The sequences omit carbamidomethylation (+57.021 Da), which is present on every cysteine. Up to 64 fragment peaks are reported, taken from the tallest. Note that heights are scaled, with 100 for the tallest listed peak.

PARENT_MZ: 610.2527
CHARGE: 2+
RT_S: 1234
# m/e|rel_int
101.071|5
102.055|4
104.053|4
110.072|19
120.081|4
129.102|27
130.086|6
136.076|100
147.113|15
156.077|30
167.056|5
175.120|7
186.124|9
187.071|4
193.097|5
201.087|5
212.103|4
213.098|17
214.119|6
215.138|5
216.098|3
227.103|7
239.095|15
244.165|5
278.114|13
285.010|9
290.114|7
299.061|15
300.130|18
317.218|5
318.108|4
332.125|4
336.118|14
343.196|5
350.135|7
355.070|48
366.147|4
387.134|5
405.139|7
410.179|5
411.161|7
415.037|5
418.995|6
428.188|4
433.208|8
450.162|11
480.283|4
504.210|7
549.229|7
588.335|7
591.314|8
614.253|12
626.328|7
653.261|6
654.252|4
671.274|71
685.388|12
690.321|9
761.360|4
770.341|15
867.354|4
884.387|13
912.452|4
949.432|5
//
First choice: DGYNVGGEQSGH
Chance of being right: 99%
Formula: C49H70N16O21
Intensity explained: 56%
Backbone bonds with an ion: 8 of 11
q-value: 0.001
From protein: Phosphoglucosamine mutase (glmM, A0AAP4DKE0)
Residues: 318-329
Protein's organism: Bacillus amyloliquefaciens
Measured neutral mass: 1218.491 Da
Order not fixed by the main ion series: D1-Y3, G7-E8
Peak identities: Q immonium at 101.071, E immonium at 102.055, H immonium at 110.072, Y immonium at 136.076, y1+ at 156.077, int. NV-CO at 186.124, int. GE at 187.071, y2+ at 213.098, int. NV at 214.119, int. QS at 216.098, int. YN at 278.114, y3+ at 300.130, b3-H2O+ at 318.108, b3+ at 336.118, y4-H2O+ at 410.179, y4-NH3+ at 411.161, y4+ at 428.188, b4+ at 450.162, b5+ at 549.229, y6+ at 614.253, y7-H2O+ at 653.261, y7-NH3+ at 654.252, y7+ at 671.274, y8+ at 770.341, y9-NH3+ at 867.354, y9+ at 884.387

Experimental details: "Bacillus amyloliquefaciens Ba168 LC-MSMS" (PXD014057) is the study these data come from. The sample material stems from Bacillus amyloliquefaciens. Sample details: strain: Ba168 (CGMCC 6462); material: culture supernatant proteins; medium: inorganic nitrogen medium (glucose, ammonium sulfate); time: 72 h; extract: ammonium sulfate precipitate, tryptic digest. Protease used: trypsin. Measurements were performed with Q Exactive as the instrument.